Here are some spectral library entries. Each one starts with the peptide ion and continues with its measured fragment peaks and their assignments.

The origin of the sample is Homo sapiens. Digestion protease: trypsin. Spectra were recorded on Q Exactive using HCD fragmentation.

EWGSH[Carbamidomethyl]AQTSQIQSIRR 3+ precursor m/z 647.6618
129.1028	4	?
130.0654	9	?
132.0810	4	?
157.0611	17	?
159.0919	5	imm. W
167.0930	20	?
175.1192	30	y1
270.1237	10	?
280.1076	4	?
288.1345	19	a2
298.1184	13	b2-H2O
375.2352	4	?
391.6886	18	?
396.6817	6	?
405.6855	18	?
427.2047	4	?
441.2036	10	?
494.2883	4	y8++
494.6034	18	?
503.2938	8	?
505.2337	9	?
514.3112	8	y4-NH3
523.6141	11	y13+++
531.3440	4	?
538.2358	4	?
542.6210	29	y14+++
544.8150	6	y9++
546.7528	4	?
584.3408	4	?
598.9740	7	?
599.2988	9	?
599.6409	5	?
600.3357	4	?
604.6472	17	y15+++
608.2566	6	?
608.8422	17	y10++
616.3821	5	?
625.3477	4	?
629.9820	5	?
635.6533	8	?
635.9854	19	?
636.3333	14	?
641.6576	100	precursor-H2O+++
643.3760	4	?
644.3605	46	y11++
645.3728	11	?
655.2918	7	?
659.3914	5	y5
673.3049	18	?
732.8914	4	y12-NH3++
741.3994	19	y12++
744.4436	4	?
755.4520	5	y6-NH3
784.9183	11	y13++
804.4221	6	y14-H2O++
804.9160	8	y14-NH3++
810.3638	8	?
813.4280	52	y14++
831.4675	13	?
835.3522	4	b7-H2O
841.3631	4	?
932.5176	15	?
1060.5771	12	?
1131.6130	9	?
Probability correct: 90%